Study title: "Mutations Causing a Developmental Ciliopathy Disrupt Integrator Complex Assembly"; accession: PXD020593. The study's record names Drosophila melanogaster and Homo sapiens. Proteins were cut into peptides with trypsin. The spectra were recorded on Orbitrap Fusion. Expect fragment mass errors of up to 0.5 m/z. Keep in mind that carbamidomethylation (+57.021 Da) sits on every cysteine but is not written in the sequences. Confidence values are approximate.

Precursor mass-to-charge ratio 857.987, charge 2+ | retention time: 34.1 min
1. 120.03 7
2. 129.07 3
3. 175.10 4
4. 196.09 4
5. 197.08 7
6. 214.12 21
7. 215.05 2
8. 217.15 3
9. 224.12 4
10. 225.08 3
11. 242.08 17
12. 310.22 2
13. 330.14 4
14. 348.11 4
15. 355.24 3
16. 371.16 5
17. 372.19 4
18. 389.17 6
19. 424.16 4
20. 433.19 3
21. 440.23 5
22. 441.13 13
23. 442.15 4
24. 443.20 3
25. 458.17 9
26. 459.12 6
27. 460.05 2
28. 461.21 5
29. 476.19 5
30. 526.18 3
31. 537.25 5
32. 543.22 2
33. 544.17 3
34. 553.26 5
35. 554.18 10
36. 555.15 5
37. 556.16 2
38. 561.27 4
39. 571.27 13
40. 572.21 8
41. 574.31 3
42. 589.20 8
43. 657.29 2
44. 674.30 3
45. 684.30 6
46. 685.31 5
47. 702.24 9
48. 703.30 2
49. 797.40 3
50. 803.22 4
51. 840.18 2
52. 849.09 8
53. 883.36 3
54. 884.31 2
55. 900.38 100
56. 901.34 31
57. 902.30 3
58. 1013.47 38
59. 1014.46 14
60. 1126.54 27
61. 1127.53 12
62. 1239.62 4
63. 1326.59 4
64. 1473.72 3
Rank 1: QIFSLIIPGNVNMIR (0.99)
Monoisotopic mass: 1713.9600 Da | Share of listed intensity explained: 72% | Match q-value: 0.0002 | Residues the ladder does not order: Q1-I2, P8-I14
Interpreted peaks: 120.03: imm. F, 175.10: y1, 214.12: a2, 224.12: b2-H2O, 242.08: b2, 371.16: b3-H2O, 389.17: b3, 458.17: b4-H2O, 476.19: b4, 561.27: a5, 571.27: b5-H2O, 589.20: b5, 674.30: a6, 684.30: b6-H2O, 702.24: b6, 703.30: b6 M+1, 797.40: b7-H2O, 849.09: parent-H2O 2+, 883.36: y8-NH3, 900.38: y8, 901.34: y8 M+1, 1013.47: y9, 1014.46: y9 M+1, 1126.54: y10, 1127.53: y10 M+1, 1239.62: y11, 1326.59: y12, 1473.72: y13